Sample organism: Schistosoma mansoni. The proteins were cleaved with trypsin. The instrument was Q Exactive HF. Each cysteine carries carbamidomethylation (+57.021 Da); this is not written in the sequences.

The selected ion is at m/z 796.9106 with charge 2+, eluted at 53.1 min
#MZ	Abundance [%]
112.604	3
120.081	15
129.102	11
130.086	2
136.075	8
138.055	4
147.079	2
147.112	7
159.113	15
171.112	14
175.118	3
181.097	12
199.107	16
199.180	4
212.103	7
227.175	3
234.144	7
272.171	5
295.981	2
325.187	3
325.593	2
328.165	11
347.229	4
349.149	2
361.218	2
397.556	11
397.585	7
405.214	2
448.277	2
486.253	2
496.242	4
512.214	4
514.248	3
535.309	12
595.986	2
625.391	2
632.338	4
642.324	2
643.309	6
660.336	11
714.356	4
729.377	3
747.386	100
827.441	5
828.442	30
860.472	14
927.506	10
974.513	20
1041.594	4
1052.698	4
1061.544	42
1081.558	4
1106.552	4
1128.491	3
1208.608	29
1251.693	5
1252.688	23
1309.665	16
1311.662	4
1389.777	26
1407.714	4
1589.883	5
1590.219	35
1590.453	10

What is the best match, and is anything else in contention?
{"SVPTFSNLPDSTISK": "99%"}

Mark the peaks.
120.081 Imm-F, 129.102 y1-H2O, 130.086 y1-NH3, 147.112 y1, 159.113 a2, 171.112 internal-PT-CO, 181.097 internal-PT-H2O, 199.107 internal-PT, 234.144 y2, 325.187 internal-NLP, 347.229 y3, 349.149 internal-FSN, 448.277 y4, 514.248 internal-PDSTI, 535.309 y5, 660.336 internal-PTFSNL, 729.377 y7-H2O, 747.386 y7, 860.472 y8, 974.513 y9, 1061.544 y10, 1208.608 y11, 1309.665 y12

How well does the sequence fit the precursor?
Against the calculated m/z of 796.9120, the error is -1.7 ppm.